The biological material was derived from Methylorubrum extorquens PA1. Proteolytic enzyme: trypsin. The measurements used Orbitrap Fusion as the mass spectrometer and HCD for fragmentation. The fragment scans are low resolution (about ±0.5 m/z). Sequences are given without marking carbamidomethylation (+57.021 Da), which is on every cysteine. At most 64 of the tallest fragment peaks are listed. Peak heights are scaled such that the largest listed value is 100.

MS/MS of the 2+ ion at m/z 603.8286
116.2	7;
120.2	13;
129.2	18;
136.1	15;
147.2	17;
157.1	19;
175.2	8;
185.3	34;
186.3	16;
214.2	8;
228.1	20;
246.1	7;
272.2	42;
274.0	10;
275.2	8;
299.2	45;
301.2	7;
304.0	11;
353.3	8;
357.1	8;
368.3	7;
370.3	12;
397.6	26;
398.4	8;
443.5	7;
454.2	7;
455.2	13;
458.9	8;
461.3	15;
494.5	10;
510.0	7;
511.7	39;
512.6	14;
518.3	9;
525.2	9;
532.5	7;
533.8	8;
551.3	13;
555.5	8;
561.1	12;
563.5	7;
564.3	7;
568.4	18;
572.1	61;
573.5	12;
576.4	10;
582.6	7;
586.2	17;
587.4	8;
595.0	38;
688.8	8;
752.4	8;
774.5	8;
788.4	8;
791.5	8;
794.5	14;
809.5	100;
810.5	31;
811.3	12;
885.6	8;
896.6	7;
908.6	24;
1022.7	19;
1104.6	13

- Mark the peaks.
  120.2 [imm F]; 129.2 [y1-H2O]; 147.2 [y1]; 157.1 [a2]; 185.3 [b2]; 299.2 [b3]; 370.3 [a4]; 461.3 [y4]; 511.7 [y10++]; 518.3 [y5]; 568.4 [y11++]; 595.0 [p-H2O++]; 752.4 [y7]; 791.5 [y8-H2O]; 809.5 [y8]; 810.5 [y8 M+1]; 908.6 [y9]; 1022.7 [y10]

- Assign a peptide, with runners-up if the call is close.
  ALNVGFSGGEKK 0.99

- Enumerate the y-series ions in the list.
  y1, y4, y5, y7, y8, y9, y10 and y11.